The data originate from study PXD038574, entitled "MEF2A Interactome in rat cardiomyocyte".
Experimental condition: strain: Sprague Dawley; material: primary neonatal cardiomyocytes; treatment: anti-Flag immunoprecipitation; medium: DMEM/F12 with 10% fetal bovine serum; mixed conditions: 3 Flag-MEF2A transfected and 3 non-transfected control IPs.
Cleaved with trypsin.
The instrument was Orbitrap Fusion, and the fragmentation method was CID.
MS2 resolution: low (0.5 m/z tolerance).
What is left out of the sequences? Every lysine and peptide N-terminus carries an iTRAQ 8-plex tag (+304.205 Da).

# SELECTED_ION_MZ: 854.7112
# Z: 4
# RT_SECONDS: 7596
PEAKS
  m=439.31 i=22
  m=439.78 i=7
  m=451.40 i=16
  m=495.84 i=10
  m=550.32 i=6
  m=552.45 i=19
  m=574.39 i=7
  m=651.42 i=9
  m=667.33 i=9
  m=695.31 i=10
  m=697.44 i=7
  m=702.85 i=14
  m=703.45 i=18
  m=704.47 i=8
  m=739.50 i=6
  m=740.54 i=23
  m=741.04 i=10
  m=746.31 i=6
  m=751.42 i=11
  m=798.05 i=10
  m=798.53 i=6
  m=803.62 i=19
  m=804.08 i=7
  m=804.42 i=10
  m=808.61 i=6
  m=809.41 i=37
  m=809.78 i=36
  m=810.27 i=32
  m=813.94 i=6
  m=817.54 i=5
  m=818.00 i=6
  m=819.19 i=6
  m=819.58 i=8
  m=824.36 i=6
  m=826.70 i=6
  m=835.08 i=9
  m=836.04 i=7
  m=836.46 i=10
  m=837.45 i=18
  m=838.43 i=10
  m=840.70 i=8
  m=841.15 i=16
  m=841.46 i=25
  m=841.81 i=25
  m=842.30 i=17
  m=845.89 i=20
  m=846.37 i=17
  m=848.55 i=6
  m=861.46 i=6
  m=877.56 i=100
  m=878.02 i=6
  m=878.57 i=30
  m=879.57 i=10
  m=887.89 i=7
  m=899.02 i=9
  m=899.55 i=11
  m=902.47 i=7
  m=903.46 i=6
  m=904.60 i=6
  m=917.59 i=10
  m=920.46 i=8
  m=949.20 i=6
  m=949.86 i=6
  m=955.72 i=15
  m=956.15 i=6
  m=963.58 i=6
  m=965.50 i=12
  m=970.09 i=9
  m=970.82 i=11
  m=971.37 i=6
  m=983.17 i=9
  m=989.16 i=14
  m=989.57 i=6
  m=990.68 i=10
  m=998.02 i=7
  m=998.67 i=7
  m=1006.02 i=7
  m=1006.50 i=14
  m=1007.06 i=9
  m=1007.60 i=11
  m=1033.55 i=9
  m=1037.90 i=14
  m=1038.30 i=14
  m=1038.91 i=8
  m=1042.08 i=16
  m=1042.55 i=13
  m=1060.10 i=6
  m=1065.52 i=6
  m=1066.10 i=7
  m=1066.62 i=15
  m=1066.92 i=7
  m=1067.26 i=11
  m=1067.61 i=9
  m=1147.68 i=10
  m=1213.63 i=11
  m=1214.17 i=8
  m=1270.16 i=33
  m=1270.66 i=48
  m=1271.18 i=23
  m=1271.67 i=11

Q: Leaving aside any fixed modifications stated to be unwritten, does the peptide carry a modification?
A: Nope.

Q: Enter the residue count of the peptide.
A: It has 23 residues.

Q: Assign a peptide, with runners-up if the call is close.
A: SALQSINEWASQTTDGKLPEVTK
Probability: 99%

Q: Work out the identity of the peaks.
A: 451.40: y1, 552.45: y2, 651.42: y3, 877.56: y5, 990.68: y6, 1006.50: y13^2+, 1042.08: y14^2+, 1147.68: b8, 1213.63: b17^2+, 1270.66: b18^2+

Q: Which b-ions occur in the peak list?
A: b8, b17 and b18.

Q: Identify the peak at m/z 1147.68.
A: That's b8 at m/z 1147.68, in other words the first 8 residues (SALQSINE), charge 1+.

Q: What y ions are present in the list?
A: y1, y2, y3, y5, y6, y13 and y14.